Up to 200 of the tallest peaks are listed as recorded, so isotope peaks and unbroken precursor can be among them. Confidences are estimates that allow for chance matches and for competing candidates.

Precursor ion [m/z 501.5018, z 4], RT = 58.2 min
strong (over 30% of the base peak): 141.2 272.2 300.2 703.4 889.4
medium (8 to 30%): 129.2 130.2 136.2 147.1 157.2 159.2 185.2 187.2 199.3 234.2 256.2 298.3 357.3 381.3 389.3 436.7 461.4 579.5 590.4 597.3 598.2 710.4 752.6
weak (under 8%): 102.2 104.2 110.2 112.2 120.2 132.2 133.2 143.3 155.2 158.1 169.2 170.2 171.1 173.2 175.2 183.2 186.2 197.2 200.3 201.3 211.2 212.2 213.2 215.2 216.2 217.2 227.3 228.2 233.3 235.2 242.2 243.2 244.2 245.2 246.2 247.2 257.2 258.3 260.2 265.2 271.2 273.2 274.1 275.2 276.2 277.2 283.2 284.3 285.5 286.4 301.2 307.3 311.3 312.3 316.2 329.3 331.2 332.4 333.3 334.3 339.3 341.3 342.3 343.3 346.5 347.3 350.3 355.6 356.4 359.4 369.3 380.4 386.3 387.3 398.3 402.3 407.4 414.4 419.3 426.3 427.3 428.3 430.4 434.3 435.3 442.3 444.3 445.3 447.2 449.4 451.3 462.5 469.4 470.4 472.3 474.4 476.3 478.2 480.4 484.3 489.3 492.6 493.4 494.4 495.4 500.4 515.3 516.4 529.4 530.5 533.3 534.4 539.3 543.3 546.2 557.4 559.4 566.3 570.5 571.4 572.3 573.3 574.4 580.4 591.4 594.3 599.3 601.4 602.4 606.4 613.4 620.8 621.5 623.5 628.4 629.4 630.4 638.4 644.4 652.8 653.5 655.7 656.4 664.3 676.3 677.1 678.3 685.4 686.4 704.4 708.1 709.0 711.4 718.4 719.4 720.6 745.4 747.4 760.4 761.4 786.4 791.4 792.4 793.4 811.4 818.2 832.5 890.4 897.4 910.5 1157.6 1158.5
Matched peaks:
110.2: immonium H
129.2: y1-H2O+
136.2: immonium Y
147.1: y1+
157.2: a2+
185.2: b2+
234.2: y2+
256.2: b3+
369.3: b4+
381.3: y3+
461.4: b12+++
494.4: y4+
571.4: b6+
579.5: y9++
623.5: y5+
752.6: y12++
1157.6: y9+
Call: LAALMAQM[+15.9949]PYHHEIFSK
Estimated probability: 0.50
Close rivals: LAALM[+15.9949]AQMPYHHEIFSK 0.45
Positional isomers that this scan does not fully resolve.

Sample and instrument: Organism(s): Salmonella phage SPN3US. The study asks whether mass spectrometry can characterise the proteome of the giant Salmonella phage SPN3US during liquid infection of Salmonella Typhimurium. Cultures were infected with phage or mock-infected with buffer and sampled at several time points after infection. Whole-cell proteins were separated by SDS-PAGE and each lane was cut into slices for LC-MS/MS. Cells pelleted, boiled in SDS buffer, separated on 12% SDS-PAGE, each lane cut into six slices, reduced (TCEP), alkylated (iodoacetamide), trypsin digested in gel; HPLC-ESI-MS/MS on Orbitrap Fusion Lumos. Conditions of this sample: material: cells; medium: M9CA medium with glucose. Protease: trypsin. MS/MS acquired on Orbitrap Fusion Lumos. Fragment masses are of low resolution, good to about 0.5 m/z.